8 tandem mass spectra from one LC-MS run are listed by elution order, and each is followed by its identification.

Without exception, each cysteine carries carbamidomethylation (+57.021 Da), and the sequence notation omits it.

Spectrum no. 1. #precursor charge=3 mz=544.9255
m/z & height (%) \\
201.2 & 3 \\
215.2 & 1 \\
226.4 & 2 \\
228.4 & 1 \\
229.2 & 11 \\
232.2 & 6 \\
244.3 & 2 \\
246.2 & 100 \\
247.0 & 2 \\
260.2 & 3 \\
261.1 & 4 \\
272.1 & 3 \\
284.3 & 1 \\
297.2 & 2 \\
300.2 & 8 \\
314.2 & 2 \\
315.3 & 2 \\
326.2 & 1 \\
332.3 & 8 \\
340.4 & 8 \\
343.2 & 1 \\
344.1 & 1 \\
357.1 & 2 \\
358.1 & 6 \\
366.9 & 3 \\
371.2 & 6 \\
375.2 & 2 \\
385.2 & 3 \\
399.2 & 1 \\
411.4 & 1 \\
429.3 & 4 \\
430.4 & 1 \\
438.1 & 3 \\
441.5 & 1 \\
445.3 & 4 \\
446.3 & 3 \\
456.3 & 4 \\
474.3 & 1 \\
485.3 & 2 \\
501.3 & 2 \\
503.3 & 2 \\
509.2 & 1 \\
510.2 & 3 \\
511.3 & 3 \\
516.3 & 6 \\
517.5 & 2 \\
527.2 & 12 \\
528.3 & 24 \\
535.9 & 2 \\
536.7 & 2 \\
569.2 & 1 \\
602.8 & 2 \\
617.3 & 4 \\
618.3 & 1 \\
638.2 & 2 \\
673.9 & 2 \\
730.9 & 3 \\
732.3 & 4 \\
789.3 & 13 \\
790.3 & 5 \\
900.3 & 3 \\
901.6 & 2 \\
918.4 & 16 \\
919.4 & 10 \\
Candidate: TANAAAGHDQAYSDIK
Estimated probability: 90%
Explained peaks: 260.2 (y2); 429.3 (b5); 430.4 (b5 isotope); 445.3 (y4-NH3); 602.8 (y11^2); 638.2 (y12^2); 730.9 (y14^2)

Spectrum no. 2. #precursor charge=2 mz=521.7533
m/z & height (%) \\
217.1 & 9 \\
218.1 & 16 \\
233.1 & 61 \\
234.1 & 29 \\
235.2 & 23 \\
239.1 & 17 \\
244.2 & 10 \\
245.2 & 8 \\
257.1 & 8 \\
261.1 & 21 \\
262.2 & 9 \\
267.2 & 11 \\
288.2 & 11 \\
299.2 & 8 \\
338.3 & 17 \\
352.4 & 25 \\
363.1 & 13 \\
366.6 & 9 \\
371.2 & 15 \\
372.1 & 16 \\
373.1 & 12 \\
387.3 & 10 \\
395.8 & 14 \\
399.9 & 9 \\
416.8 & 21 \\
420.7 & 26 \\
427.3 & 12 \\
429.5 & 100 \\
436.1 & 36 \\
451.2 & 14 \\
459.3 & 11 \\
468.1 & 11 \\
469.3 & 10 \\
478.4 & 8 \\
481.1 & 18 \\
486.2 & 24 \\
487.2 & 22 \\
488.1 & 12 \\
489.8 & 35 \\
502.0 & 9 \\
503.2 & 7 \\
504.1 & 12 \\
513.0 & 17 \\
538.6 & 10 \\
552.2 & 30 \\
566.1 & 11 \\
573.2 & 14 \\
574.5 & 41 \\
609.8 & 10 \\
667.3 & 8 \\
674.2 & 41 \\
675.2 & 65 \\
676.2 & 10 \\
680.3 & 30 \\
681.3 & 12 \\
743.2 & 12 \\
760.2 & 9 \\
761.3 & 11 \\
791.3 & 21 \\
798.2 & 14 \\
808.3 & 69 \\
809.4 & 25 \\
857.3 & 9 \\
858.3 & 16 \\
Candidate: SM(ox)QQTYIR
Estimated probability: 99%
Explained peaks: 288.2 (y2); 363.1 (b3); 451.2 (y3); 478.4 (y7^2); 552.2 (y4); 680.3 (y5); 681.3 (y5 isotope); 808.3 (y6); 809.4 (y6 isotope)

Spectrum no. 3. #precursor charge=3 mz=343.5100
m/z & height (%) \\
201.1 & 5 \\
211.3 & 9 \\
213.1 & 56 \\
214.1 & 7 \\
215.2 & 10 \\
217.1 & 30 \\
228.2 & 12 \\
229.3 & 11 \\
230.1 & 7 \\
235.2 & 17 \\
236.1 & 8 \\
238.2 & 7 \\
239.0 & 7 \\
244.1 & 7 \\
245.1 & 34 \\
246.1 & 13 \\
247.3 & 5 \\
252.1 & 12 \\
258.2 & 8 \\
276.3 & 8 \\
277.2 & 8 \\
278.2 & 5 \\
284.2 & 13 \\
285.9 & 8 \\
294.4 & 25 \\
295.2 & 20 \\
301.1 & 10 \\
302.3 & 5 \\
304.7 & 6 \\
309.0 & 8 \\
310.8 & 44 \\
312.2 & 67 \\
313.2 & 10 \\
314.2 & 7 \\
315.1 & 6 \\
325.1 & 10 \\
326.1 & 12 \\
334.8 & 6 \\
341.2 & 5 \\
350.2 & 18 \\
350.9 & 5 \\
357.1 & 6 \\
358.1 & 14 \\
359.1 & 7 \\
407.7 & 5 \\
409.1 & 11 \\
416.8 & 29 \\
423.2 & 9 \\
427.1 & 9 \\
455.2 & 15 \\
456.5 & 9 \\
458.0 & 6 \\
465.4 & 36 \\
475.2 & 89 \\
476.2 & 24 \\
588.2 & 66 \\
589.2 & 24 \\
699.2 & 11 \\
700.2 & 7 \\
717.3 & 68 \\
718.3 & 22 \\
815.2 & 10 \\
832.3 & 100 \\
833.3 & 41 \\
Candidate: VPDELYHR
Estimated probability: 99%
Explained peaks: 238.2 (y3^2); 284.2 (a3); 310.8 (y7^3); 312.2 (y2 or b3); 350.2 (b6-H2O^2 or y5-H2O^2); 416.8 (y6^2); 465.4 (y7^2); 475.2 (y3); 476.2 (y3 isotope); 588.2 (y4); 589.2 (y4 isotope); 717.3 (y5 or b6); 832.3 (y6); 833.3 (y6 isotope)

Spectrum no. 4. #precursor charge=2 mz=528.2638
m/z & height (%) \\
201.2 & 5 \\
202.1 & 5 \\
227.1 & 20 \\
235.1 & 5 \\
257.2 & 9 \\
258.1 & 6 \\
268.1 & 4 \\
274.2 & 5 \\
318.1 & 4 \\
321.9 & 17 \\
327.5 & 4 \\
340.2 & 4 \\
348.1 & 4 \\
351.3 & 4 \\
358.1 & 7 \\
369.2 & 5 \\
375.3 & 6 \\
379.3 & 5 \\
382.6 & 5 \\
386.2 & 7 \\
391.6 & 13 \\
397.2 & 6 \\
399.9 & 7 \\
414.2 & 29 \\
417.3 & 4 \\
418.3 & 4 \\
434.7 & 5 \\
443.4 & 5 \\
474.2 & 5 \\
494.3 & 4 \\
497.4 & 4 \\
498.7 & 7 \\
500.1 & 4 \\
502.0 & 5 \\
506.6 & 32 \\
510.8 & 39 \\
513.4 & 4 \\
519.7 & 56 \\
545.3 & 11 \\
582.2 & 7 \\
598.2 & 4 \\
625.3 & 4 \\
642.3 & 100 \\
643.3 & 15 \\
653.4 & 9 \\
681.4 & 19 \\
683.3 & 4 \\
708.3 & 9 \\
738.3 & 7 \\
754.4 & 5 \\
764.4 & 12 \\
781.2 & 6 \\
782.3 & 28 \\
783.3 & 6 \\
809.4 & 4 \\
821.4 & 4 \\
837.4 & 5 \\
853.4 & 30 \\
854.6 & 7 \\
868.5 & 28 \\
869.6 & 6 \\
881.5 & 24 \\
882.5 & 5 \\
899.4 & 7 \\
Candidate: M(ox)SLYQVNGK
Estimated probability: 95%
Explained peaks: 235.1 (b2); 318.1 (y3); 348.1 (b3); 417.3 (y4); 519.7 (p-H2O^2); 545.3 (y5); 708.3 (y6); 738.3 (b6); 821.4 (y7)

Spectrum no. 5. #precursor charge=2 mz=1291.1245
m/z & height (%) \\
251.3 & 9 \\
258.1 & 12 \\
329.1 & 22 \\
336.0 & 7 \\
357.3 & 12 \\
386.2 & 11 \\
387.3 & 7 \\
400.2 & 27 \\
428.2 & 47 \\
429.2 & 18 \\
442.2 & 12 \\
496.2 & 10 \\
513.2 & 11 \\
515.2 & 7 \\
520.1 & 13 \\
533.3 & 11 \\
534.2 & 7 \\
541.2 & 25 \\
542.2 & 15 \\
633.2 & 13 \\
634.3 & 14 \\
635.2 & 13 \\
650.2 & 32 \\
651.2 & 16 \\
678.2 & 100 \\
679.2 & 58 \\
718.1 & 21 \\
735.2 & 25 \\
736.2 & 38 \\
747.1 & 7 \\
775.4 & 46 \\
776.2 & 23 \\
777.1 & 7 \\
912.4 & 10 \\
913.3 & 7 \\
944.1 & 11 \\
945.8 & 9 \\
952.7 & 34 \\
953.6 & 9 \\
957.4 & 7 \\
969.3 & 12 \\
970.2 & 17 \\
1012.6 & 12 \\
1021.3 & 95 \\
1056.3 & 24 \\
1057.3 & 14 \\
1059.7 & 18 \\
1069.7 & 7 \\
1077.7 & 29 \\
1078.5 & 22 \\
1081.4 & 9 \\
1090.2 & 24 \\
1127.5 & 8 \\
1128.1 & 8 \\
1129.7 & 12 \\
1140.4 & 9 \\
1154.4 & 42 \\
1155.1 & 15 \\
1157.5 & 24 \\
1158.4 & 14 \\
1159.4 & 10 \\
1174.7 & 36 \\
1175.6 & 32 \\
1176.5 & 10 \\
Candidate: AGAEVIHGPLNDIHTSGHGGQEEQK
Estimated probability: 99%
Explained peaks: 258.1 (y2-NH3); 329.1 (b4); 386.2 (y3-H2O); 400.2 (a5); 428.2 (b5); 429.2 (b5 isotope); 513.2 (a6); 515.2 (y4-H2O); 533.3 (y4); 541.2 (b6); 678.2 (b7); 679.2 (b7 isotope); 718.1 (y6); 735.2 (b8); 775.4 (y7); 912.4 (y8); 913.3 (y8 isotope); 952.7 (y18^2); 969.3 (y9); 1021.3 (y19^2); 1056.3 (y10); 1057.3 (y10 isotope); 1059.7 (b11); 1077.7 (y20^2); 1140.4 (y11-NH3); 1157.5 (y11); 1158.4 (y11 isotope); 1174.7 (b12); 1175.6 (b12 isotope)

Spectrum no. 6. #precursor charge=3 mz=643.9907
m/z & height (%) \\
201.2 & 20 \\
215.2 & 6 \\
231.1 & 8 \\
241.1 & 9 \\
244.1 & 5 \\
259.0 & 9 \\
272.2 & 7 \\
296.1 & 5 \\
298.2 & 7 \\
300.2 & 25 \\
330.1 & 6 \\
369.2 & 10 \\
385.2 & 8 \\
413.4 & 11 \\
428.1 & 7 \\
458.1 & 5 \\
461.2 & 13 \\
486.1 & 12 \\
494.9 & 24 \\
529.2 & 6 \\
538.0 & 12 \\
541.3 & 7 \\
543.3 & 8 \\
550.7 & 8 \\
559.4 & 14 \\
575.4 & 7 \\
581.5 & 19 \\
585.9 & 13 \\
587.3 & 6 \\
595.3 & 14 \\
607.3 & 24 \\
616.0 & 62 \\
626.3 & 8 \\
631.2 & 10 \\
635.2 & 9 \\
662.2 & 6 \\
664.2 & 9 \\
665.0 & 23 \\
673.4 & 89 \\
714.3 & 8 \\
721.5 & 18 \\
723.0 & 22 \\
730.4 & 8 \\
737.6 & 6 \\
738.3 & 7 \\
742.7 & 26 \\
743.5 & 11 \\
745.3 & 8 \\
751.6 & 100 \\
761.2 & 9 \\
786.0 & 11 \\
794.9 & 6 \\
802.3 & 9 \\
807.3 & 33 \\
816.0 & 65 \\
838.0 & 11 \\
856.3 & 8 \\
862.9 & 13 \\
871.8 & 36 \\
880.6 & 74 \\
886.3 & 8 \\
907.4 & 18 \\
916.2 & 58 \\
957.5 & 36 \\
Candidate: AVELSNENAEQNGITNVK
Estimated probability: 90%
Explained peaks: 231.1 (y4^2); 272.2 (a3); 300.2 (b3); 413.4 (b4); 461.2 (y4); 529.2 (b10^2); 631.2 (y6); 745.3 (y7); 786.0 (b15^2); 816.0 (y15^2); 880.6 (y16^2)

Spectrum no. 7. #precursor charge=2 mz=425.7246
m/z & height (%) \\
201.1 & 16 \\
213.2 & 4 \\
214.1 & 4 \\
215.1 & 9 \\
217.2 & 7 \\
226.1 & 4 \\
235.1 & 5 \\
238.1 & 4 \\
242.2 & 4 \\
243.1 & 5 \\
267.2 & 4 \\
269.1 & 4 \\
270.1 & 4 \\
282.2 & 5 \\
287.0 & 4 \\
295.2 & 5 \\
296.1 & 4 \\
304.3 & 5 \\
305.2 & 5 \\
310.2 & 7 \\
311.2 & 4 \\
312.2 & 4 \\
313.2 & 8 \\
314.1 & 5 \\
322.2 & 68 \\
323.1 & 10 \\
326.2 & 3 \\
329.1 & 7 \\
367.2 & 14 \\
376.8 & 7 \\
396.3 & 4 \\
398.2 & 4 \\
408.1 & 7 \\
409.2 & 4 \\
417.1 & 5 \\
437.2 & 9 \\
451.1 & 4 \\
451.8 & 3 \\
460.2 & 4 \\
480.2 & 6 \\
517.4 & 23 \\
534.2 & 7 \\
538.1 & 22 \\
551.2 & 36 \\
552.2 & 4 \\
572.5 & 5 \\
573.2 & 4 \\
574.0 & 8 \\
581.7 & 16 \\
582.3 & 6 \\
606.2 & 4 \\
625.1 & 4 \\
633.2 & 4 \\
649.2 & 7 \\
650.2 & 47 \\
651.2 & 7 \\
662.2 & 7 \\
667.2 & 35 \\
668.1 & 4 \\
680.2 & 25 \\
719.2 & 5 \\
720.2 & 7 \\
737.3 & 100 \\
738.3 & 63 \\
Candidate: ISVNDFR
Estimated probability: 99%
Explained peaks: 201.1 (b2); 282.2 (b3-H2O); 322.2 (y2); 437.2 (y3); 551.2 (y4); 552.2 (y4 isotope); 633.2 (y5-NH3); 650.2 (y5); 651.2 (y5 isotope); 737.3 (y6)

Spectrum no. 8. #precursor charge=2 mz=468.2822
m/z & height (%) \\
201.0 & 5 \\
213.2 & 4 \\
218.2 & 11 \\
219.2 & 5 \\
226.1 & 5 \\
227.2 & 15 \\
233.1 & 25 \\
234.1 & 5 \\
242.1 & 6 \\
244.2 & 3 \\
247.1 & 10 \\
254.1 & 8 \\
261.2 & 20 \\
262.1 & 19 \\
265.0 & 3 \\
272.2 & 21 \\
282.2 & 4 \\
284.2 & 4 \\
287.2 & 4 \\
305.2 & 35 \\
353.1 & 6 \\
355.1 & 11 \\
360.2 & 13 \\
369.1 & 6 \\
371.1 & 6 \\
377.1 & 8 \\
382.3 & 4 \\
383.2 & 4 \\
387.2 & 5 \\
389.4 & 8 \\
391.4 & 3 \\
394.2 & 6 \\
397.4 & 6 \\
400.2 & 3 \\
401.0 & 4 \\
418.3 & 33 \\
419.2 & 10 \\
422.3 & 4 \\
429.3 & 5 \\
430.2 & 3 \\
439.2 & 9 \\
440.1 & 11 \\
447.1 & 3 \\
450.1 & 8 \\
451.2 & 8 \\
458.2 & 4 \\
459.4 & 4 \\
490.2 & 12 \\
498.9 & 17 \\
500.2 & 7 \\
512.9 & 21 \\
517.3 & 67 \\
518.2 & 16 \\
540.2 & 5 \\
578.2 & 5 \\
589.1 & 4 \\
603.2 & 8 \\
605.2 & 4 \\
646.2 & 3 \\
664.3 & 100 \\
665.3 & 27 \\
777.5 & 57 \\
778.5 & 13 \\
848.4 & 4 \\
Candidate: SALFVLSAK
Estimated probability: 99%
Explained peaks: 218.2 (y2); 244.2 (a3); 254.1 (b3-H2O); 272.2 (b3); 287.2 (y3-H2O); 305.2 (y3); 400.2 (y4-H2O); 418.3 (y4); 517.3 (y5); 664.3 (y6); 665.3 (y6 isotope); 777.5 (y7); 778.5 (y7 isotope)

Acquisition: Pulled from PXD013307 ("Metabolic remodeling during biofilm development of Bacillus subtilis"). Sample origin: Bacillus subtilis subsp. subtilis NCIB 3610 = ATCC 6051 = DSM 10. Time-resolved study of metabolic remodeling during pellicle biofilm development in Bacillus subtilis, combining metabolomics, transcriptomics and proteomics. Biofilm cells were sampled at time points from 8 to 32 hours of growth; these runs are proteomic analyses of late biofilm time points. Conditions of this sample: strain: NCIB 3610; material: pellicle biofilm cells; time: 32 h. The proteins had been digested by trypsin. Fragmentation | HCD. Fragments were measured at unit resolution, so match them within 0.5 m/z.